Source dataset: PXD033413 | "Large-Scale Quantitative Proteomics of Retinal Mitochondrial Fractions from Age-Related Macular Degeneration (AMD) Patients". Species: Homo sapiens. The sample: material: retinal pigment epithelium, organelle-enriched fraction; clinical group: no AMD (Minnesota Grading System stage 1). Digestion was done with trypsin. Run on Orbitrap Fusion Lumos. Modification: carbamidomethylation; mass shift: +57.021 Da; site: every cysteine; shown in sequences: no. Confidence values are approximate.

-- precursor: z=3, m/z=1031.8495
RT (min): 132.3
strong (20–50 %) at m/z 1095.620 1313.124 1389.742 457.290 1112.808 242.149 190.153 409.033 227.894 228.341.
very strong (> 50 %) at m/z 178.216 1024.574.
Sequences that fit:
1. LAGINPCTETFTGTLQYMAPEIIDKGPR 60%
Neutral mass: 3092.527 Da
Identified fragments: 242.149 = b3, 457.290 = y4, 1024.574 = y9, 1095.620 = y10, 1313.124 = y23^2, 1389.742 = y12